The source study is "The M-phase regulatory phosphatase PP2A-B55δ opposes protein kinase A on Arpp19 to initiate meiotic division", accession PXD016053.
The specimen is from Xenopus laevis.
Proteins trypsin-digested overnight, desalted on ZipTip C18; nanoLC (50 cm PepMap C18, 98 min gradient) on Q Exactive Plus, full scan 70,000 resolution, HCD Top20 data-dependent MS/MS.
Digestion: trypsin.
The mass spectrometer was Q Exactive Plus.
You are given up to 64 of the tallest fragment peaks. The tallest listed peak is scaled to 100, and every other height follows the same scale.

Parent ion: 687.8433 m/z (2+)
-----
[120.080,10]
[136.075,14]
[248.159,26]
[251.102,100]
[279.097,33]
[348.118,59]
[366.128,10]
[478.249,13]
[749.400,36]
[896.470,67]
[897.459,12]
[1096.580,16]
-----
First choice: DYSLFSLATETK
Probability: 99%
Alternative assignments: -
Monoisotopic mass: 1373.6715 Da; Mass error: +0.4 ppm; Bonds covered: 6 of 11; Precursor neutral mass: 1373.672 Da; Order not fixed by the main ion series: D1-Y2, S6-A8, T9-E10, T11-K12
Fragment assignments:
-----
[120.080,10] <imm F>
[136.075,14] <imm Y>
[248.159,26] <y2+>
[251.102,100] <a2+>
[279.097,33] <b2+>
[348.118,59] <b3-H2O+>
[366.128,10] <b3+>
[478.249,13] <y4+>
[749.400,36] <y7+>
[896.470,67] <y8+>
[897.459,12] <?>
[1096.580,16] <y10+>
-----